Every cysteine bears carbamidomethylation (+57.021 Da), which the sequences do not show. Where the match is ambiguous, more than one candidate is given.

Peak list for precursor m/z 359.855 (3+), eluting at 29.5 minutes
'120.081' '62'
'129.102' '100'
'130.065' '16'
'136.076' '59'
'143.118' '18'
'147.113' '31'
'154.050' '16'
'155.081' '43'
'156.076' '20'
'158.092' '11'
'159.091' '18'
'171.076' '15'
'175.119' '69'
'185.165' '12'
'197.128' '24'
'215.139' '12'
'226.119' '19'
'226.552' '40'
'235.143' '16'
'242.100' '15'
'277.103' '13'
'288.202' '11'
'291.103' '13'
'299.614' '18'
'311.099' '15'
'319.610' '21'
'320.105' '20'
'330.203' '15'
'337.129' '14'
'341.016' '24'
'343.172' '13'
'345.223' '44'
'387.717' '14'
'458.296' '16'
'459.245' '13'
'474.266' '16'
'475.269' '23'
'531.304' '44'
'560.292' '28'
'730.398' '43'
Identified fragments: y1 +R (175.119), y3 +HF (459.245), y4 +T (560.292), y6 +GL (730.398), y1-NH3 (158.092), imm. F (120.081)
Peptide candidates:
1. LSM[Oxidation]GLTHFR (very strong)
PTMs: oxidation on M3; Bonds covered: 4 of 8; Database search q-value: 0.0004; Taxon: Fervidobacterium changbaicum; Observed mass: 1076.543 Da; Order not fixed by the main ion series: L1-M3, G4-L5, H7-F8

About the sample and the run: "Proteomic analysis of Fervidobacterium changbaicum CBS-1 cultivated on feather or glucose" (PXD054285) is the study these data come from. The biological source of the sample is Fervidobacterium changbaicum. Proteins were digested with trypsin. MS instrument: Orbitrap Exploris 480.